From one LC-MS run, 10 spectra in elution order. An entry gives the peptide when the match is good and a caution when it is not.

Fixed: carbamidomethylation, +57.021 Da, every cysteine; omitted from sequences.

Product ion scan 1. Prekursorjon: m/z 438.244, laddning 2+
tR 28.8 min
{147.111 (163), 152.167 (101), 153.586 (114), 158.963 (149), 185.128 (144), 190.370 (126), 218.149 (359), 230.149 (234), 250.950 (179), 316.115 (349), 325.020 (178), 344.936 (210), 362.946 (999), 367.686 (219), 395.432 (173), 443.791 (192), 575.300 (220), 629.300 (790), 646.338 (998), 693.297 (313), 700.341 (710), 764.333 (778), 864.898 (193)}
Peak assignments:
ion	m/z
y1	147.111
y2	218.149
y5	575.300
y6	646.338
b2	230.149
internal ADE	316.115
Proposed peptide: TKADEIAK
ID confidence: 80%
Other candidates: other, probability 20%

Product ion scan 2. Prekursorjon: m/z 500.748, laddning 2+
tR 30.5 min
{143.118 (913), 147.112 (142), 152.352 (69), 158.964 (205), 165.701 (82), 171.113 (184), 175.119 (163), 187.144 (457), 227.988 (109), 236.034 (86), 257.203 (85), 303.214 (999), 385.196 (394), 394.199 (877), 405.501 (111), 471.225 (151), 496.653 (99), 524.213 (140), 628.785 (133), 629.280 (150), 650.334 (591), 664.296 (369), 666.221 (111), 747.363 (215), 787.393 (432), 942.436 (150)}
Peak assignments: no assignments
Proposed peptide: not identified

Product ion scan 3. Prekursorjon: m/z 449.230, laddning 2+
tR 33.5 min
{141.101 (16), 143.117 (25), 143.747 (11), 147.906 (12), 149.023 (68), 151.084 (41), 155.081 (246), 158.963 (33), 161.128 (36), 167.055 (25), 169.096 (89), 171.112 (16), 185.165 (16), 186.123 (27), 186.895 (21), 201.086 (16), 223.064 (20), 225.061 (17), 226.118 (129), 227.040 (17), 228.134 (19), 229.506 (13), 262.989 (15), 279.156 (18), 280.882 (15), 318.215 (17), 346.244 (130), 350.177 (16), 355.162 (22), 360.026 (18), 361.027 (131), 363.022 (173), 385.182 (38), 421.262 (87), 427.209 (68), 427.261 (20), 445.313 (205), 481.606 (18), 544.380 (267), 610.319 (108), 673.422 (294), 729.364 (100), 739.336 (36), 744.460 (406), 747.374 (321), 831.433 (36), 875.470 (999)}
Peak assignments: no assignments
Proposed peptide: unidentified

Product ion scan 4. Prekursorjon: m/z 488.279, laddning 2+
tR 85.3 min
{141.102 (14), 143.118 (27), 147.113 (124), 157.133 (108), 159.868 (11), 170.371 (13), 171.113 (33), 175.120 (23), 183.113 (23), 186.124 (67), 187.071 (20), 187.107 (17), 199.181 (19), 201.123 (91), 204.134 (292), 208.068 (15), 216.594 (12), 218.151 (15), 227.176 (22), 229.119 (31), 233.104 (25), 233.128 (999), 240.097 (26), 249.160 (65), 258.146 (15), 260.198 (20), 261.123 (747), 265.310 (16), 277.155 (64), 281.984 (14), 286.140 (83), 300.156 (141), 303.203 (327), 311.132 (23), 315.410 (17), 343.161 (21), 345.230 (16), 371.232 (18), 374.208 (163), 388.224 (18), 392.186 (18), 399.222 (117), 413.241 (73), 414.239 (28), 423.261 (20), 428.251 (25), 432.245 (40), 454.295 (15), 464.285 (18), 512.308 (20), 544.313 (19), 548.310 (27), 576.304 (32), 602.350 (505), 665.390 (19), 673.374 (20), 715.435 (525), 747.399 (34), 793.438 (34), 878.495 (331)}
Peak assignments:
ion	m/z
y1	147.113
y2	204.134
y3	303.203
y4	432.245
y6	602.350
y7	715.435
y8	878.495
b2	261.123
b3	374.208
b5	544.313
y2-H2O	186.124
y2-NH3	187.107
y4-H2O	414.239
a2	233.128
internal LG-CO	143.118
internal LG	171.113
internal GE	187.071
internal IL-CO	199.181
internal EV-CO	201.123
internal IL	227.176
internal EV	229.119
internal YI-CO	249.160
internal YI	277.155
internal GEV	286.140
internal LGE	300.156
internal GEVG	343.161
internal LGEV	399.222
internal ILGE	413.241
Proposed peptide: PYILGEVGK
ID confidence: 90%
Calculated monoisotopic mass: 974.5437 Da | Share of listed intensity explained: 87%

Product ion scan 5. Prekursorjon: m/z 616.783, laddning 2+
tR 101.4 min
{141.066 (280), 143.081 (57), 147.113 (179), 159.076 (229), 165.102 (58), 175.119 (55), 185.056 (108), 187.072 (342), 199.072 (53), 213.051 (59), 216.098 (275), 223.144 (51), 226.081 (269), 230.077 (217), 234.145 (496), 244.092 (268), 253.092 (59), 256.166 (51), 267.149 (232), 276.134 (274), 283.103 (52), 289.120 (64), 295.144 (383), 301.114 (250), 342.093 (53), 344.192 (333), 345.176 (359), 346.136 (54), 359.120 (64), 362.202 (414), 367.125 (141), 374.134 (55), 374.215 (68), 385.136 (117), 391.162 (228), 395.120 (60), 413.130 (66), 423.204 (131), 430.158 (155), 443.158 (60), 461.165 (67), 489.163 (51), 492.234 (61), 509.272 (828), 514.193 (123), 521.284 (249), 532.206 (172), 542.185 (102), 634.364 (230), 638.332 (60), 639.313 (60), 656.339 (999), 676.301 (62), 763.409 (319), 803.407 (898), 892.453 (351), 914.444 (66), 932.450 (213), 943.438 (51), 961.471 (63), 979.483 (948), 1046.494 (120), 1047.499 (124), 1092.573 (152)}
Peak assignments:
ion	m/z
y1	175.119
y7	803.407
y8	932.450
b2	230.077
b3	301.114
b4	430.158
b9	943.438
y8-H2O	914.444
b2-NH3	213.051
b3-H2O	283.103
b4-NH3	413.130
Proposed peptide: DNAERNGVSDR
ID confidence: 35%
Other candidates: other, probability 65%

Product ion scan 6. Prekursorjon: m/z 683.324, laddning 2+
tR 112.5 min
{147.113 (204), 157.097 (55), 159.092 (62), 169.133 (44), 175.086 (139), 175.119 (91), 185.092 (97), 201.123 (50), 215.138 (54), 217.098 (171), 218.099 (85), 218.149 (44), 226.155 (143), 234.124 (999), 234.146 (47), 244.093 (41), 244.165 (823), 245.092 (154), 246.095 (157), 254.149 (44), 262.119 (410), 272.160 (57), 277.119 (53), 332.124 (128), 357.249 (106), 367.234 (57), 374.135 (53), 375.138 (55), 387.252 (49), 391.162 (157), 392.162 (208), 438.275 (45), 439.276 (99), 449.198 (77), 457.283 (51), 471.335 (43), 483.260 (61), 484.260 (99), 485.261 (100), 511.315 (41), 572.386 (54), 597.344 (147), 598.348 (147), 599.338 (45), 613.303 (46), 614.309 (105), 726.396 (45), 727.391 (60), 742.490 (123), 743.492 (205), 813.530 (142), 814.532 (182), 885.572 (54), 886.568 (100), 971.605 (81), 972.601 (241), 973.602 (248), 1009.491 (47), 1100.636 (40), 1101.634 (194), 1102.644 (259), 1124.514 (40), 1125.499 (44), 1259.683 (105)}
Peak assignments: no assignments
Proposed peptide: unidentified

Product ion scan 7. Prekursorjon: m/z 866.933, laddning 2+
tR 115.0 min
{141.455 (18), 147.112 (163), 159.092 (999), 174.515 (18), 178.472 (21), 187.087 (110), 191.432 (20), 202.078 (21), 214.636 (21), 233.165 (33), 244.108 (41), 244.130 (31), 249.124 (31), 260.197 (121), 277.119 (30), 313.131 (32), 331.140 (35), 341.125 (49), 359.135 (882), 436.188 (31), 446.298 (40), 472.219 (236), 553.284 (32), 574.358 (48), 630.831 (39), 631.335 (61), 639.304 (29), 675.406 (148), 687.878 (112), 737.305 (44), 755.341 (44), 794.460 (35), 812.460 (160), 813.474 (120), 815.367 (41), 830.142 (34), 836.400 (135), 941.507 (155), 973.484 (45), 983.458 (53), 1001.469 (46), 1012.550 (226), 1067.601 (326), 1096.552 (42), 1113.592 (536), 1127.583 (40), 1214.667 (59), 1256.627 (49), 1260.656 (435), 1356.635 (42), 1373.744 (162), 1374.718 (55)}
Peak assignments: no assignments
Proposed peptide: no confident match

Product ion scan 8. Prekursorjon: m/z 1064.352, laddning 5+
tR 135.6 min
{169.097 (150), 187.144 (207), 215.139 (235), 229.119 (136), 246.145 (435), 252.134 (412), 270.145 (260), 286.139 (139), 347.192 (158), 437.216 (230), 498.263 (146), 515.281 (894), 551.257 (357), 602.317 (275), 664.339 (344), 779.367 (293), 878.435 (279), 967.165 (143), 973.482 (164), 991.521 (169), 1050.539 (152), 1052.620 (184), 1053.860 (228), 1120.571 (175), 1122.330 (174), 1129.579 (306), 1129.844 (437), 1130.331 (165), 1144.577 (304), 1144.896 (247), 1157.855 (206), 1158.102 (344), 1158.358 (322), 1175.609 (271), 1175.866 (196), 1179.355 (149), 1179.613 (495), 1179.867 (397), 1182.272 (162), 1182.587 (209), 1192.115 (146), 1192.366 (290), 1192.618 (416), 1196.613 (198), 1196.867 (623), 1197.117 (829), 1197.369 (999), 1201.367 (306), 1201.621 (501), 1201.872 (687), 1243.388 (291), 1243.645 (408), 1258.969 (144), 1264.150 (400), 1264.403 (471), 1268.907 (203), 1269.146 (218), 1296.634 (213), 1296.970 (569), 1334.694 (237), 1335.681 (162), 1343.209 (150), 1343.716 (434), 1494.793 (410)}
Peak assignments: no assignments
Proposed peptide: unassigned

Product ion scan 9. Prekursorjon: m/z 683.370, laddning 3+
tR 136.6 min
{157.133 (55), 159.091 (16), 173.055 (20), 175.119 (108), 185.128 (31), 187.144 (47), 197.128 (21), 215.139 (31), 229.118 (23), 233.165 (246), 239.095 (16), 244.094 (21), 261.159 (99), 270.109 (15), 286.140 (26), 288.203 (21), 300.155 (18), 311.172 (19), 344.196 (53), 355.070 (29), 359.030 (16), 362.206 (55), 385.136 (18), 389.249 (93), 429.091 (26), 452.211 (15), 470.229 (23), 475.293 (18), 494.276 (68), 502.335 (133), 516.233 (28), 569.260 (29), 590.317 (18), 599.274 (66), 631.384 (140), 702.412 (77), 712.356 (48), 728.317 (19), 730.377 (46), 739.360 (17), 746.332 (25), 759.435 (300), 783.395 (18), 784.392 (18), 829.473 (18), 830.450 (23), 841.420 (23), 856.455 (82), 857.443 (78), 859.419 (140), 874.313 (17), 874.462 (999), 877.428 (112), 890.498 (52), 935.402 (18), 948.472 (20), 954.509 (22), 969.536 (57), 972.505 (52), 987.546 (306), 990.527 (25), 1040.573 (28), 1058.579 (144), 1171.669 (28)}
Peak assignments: no assignments
Proposed peptide: not identified

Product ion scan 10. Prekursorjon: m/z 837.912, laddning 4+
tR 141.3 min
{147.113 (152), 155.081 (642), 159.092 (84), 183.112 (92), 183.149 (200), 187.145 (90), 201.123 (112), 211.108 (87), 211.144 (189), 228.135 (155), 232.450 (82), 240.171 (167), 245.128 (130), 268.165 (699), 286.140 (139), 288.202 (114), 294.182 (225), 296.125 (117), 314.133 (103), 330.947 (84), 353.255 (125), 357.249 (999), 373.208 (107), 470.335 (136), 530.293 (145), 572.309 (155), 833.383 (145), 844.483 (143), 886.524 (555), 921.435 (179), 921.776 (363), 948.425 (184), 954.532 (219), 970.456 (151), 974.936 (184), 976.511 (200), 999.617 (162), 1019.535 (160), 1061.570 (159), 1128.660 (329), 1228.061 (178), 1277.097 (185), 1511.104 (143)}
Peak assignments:
ion	m/z
y1	147.113
y2	294.182
y3++	183.112
y7	833.383
b2	155.081
b3	268.165
a3	240.171
internal GVE	286.140
Proposed peptide: GPLIGFPIVGVEVHLDDGAYHDVDSSYMAFK
ID confidence: 90%
Calculated monoisotopic mass: 3347.6173 Da | Share of listed intensity explained: 25% | Protein: Elongation factor G (fusA, A0A150WKC3) | Taxon: Bdellovibrio bacteriovorus
Probable second peptide in the scan: VSPFVLDLTPESVELSETVLPLK/3 at m/z 838.13, with y3 357.249, y4 470.335, b5 530.293, y8 886.524

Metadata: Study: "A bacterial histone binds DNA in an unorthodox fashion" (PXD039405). Experimental condition: organism: Bdellovibrio bacteriovorus; material: cells; extract: whole cell extract; method: Q Exactive, HCD, 120 min gradient. The proteins had been digested by trypsin. Tandem mass spectra were obtained by HCD.